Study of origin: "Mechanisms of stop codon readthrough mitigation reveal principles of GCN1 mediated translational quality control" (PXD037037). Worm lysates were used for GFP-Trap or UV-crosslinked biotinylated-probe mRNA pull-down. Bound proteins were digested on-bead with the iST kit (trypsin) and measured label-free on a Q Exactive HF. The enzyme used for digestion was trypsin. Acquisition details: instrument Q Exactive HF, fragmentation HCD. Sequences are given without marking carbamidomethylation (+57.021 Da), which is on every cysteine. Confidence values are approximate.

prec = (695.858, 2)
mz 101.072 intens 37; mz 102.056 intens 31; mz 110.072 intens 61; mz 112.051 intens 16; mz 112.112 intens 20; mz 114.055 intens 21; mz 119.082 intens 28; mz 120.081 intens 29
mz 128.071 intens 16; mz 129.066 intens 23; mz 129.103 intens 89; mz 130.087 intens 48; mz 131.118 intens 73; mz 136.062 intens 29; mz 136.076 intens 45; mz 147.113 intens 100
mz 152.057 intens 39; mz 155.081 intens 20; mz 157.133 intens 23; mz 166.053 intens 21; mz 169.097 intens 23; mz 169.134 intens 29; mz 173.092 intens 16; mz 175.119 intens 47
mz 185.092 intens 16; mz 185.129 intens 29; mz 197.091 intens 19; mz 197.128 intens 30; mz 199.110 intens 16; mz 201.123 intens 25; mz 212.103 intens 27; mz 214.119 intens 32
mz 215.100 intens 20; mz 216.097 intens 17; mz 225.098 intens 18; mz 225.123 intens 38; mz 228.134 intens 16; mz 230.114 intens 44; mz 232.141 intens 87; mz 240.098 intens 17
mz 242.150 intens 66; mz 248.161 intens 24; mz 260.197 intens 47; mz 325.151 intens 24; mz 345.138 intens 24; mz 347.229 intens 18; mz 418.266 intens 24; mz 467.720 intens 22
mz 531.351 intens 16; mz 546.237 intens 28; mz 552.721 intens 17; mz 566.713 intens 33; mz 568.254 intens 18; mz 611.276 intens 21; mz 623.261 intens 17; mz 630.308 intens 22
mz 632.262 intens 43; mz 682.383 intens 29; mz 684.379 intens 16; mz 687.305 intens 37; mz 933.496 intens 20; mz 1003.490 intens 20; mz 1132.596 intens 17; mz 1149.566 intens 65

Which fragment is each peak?
147.11 y1; 260.20 y2; 347.23 y3; 418.27 y4; 531.35 y5; 933.50 y9; 1149.57 y11; 242.15 b2; 129.10 y1-H2O; 130.09 y1-NH3; 630.31 y12-H2O++; 225.12 b2-NH3; 345.14 int QSE; 101.07 immonium Q; 102.06 immonium E

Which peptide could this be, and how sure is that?
IQSESDAELASLK
Conf.: firm

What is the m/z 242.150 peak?
That's b2 at m/z 242.150, in other words the first 2 residues (IQ), charge 1+.

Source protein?
RNA cytidine acetyltransferase (nath-10, O01757, Caenorhabditis elegans), residues 225 to 237.